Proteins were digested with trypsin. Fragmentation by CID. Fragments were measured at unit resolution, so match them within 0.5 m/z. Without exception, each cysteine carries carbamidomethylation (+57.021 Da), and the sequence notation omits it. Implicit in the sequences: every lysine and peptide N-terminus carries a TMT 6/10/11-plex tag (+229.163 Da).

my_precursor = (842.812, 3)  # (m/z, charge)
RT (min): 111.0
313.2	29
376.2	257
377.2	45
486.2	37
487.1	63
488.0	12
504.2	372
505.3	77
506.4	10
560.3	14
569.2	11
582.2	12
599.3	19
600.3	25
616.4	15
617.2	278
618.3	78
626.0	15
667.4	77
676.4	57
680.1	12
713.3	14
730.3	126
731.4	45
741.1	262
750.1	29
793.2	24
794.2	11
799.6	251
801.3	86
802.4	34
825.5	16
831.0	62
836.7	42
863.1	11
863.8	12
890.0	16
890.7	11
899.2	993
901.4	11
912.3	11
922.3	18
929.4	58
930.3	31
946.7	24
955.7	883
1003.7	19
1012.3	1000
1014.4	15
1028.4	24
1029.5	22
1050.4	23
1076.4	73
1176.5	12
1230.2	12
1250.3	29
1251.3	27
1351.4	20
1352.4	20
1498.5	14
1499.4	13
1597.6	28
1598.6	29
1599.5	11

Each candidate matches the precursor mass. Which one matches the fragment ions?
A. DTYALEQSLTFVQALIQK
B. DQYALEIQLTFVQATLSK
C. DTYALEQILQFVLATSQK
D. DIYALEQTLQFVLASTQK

A - DTYALEQSLTFVQALIQK.

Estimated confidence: near certain, 99%
Ion assignments: 1012.3 is b(16)++, 899.2 is b(14)++, 955.7 is b(15)++, 504.2 is y(2)+, 617.2 is y(3)+, 741.1 is b(11)-H2O++, 376.2 is y(1)+, 799.6 is b(12)++, 730.3 is y(4)+, 801.3 is y(5)+, 618.3 is y(3)+ iso1, 505.3 is y(2)+ iso1, 487.1 is y(2)-NH3+, 929.4 is y(6)+, 676.4 is b(10)++, 731.4 is y(4)+ iso1, 377.2 is y(1)+ iso1, 836.7 is parent-H2O+++, 486.2 is y(2)-H2O+, 802.4 is y(5)+ iso1, 930.3 is y(6)+ iso1, 1598.6 is b(12)+ iso1, 1250.3 is b(9)+, 1597.6 is b(12)+, 1251.3 is b(9)+ iso1, 600.3 is y(3)-NH3+, 793.2 is b(5)+, 1028.4 is y(7)+, 1050.4 is b(7)+, 488.0 is y(2)-NH3+ iso1, 794.2 is b(5)+ iso1